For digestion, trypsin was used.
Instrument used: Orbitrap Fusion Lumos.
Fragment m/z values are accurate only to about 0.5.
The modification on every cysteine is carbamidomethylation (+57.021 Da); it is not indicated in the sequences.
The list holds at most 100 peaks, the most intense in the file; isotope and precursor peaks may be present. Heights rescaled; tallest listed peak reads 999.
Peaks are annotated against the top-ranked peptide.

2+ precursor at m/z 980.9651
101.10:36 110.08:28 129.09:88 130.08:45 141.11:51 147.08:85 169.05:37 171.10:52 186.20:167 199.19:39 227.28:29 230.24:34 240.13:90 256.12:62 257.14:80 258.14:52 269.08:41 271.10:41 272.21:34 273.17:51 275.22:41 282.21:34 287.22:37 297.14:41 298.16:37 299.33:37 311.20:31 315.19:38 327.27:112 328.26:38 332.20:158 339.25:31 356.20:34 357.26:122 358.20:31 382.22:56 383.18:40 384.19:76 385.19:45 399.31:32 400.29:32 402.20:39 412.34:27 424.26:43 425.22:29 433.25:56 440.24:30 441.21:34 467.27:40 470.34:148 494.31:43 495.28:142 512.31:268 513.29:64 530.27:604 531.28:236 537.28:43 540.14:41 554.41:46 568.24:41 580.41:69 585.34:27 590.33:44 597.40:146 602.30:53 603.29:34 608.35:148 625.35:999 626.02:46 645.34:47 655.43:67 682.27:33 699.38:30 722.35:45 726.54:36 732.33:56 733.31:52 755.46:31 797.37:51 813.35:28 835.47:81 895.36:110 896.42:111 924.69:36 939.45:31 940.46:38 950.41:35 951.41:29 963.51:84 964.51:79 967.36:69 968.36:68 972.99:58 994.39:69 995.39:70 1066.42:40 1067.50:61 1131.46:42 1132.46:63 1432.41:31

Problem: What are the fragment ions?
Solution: 147.08 is y1 +K, 275.22 is y2 +Q, 332.20 is y3 +G, 433.25 is y4 +T, 530.27 is y5 +P, 645.34 is y6 +D, 732.33 is y7 +S, 895.36 is y8 +Y, 994.39 is y9 +V, 1131.46 is y10 +H, 171.10 is b2 +LG, 585.34 is b6, 699.38 is b7 +N, 967.36 is b9 +MH, 1066.42 is b10 +V, 129.09 is y1-H2O, 257.14 is y2-H2O, 315.19 is y3-NH3, 512.31 is y5-H2O, 382.22 is b4-H2O, 568.24 is b6-NH3, 682.27 is b7-NH3, 813.35 is b8-NH3, 950.41 is b9-NH3, 939.45 is a9, 110.08 is Imm-H, 531.28 is y5 M+1

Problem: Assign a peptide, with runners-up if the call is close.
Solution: LGTQANNMHVYSDPTGQK (99%)

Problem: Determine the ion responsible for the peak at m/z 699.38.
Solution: The signal at m/z 699.38 corresponds to b7, namely the first 7 residues (LGTQANN), charge 1+.

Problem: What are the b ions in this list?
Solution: b2, b6, b7, b9 and b10.

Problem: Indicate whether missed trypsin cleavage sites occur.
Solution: No, none.

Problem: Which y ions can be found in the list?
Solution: y1, y2, y3, y4, y5, y6, y7, y8, y9 and y10.